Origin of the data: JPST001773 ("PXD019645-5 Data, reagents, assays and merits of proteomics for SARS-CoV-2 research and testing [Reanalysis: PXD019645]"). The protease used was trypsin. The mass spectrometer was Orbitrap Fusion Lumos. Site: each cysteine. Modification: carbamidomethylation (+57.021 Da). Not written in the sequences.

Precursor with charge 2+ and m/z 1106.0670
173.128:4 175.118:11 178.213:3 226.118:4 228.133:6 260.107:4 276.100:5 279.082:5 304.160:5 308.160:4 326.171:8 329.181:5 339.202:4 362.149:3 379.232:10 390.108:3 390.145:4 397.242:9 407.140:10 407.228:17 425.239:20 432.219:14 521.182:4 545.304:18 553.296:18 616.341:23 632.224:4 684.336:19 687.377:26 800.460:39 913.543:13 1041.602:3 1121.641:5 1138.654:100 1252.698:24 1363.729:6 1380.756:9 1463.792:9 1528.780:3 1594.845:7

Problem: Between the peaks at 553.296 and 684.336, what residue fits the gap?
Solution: gap=131.040; residue=methionine (M); residue mass=131.040

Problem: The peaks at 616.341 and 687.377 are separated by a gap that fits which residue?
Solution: The spacing of 71.036 matches alanine (A), whose residue mass is 71.037.

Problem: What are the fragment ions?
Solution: 175.118 is y1, 304.160 is y2, 432.219 is y3, 545.304 is y4, 616.341 is y5, 687.377 is y6, 800.460 is y7, 913.543 is y8, 1041.602 is y9, 1138.654 is y10, 1252.698 is y11, 1380.756 is y12, 326.171 is b3, 425.239 is b4, 553.296 is b5, 684.336 is b6, 1363.729 is y12-NH3, 1463.792 is y13-CH4SO, 308.160 is b3-H2O, 407.228 is b4-H2O, 397.242 is a4, 226.118 is internal PQ, 228.133 is internal VQ, 260.107 is internal QM, 276.100 is internal M(ox)Q, 279.082 is internal MM(ox), 329.181 is internal TVQ, 339.202 is internal PQI, 390.145 is internal M(ox)QN, 407.140 is internal QMM(ox), 521.182 is internal MM(ox)QN

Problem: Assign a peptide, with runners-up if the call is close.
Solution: (pyro)-QLTVQMM(ox)QNPQILAALQER
P(correct): 95%

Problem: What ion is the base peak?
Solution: Ion y10 is the peak at m/z 1138.654: the last 10 residues (PQILAALQER), charge 1+.

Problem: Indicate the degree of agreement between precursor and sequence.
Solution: Calculation gives m/z 1106.0667, hence an error of +0.3 ppm.

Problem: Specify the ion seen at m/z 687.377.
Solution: m/z 687.377 is assigned as y6, that is, the last 6 residues (AALQER), charge 1+.

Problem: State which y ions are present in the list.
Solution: y1, y2, y3, y4, y5, y6, y7, y8, y9, y10, y11 and y12.